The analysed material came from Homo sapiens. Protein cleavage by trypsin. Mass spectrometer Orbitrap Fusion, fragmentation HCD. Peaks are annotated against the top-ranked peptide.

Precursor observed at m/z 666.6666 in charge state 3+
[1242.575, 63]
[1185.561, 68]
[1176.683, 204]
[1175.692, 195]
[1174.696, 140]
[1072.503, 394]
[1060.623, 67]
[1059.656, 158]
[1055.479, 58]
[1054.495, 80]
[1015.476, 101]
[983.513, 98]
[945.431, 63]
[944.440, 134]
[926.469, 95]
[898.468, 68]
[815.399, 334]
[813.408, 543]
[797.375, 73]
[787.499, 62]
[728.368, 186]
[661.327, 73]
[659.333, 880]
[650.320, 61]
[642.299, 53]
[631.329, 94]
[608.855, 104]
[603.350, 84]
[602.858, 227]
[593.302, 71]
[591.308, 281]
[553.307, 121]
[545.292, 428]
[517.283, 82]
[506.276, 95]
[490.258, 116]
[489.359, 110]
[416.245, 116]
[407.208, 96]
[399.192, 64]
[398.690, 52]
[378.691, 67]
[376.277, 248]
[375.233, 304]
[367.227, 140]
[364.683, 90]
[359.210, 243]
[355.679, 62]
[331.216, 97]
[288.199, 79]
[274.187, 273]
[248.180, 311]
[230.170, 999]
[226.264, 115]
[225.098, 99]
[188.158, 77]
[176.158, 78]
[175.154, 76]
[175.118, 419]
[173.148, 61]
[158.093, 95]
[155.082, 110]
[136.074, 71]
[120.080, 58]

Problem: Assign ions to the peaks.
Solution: 175.12: y1; 288.20: y2; 375.23: y3; 490.26: y4; 591.31: y5; 728.37: y6; 364.68: y6^2+; 815.40: y7; 944.44: y8; 1015.48: y9; 1072.50: y10; 593.30: y11^2+; 416.25: b1; 545.29: b2; 659.33: b3; 813.41: b5; 983.51: b7; 158.09: y1-NH3; 355.68: y6-H2O^2+; 399.19: y7-H2O^2+; 1054.50: y10-H2O; 1055.48: y10-NH3; 661.33: y13-H2O^2+; 642.30: b3-NH3; 155.08: int(PG); 225.10: int(SH); 230.17: cleaved tag

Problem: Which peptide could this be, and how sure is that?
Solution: [+229.1629]-WENPGLGAESHTDSLR
Match probability: 99%

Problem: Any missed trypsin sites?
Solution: Missed cleavages: none.

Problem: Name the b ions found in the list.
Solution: b1, b2, b3, b5 and b7.

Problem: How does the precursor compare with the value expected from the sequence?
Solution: Theoretical m/z 666.6675; mass error -1.3 ppm.

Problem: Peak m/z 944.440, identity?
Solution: The peak at m/z 944.440 comes from y8, that is, the last 8 residues (ESHTDSLR), charge 1+.